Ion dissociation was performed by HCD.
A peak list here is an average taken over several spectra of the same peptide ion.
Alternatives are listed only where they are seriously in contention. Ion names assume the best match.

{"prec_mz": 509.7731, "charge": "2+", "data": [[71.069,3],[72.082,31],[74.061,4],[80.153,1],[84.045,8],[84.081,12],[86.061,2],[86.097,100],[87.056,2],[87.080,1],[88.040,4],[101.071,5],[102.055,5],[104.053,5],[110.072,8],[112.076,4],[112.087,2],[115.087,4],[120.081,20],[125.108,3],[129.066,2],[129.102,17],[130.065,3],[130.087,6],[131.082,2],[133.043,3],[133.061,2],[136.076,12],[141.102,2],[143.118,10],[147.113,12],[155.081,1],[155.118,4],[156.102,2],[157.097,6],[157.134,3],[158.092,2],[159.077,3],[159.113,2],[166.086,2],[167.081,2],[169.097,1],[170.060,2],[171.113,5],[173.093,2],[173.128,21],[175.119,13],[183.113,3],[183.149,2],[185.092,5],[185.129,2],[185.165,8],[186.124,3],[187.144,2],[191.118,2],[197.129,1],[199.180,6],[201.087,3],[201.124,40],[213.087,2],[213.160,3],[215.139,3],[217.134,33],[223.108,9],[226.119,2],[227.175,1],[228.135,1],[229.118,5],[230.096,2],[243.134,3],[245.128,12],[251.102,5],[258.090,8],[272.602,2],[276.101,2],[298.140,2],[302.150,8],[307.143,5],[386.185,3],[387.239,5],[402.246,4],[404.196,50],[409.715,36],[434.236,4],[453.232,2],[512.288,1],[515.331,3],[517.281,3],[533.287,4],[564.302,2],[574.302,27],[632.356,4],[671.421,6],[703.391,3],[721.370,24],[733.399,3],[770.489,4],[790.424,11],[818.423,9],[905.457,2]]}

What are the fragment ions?
* 147.113 = y1
* 307.143 = y2
* 404.196 = y3
* 517.281 = y4
* 574.302 = y5
* 721.370 = y6
* 818.423 = y7
* 409.715 = y7++
* 905.457 = y8
* 453.232 = y8++
* 201.124 = b2
* 129.102 = y1-H2O
* 130.087 = y1-NH3
* 386.185 = y3-H2O
* 183.113 = b2-H2O
* 173.128 = a2
* 143.118 = GL-CO internal
* 157.097 = SP-CO internal
* 167.081 = SP-H2O internal
* 171.113 = GL internal
* 185.092 = SP internal
* 217.134 = PF-CO internal
* 230.096 = PC[Carbamidomethyl]-CO internal
* 245.128 = PF internal
* 258.090 = PC[Carbamidomethyl] internal
* 302.150 = PFG internal
* 512.288 = PFGLP internal
* 84.081 = imm(K-NH3)
* 86.097 = imm(L/I)
* 120.081 = imm(F)
* 133.043 = imm(C(cam))

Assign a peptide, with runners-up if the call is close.
1. LSPFGLPC[Carbamidomethyl]K - 0.99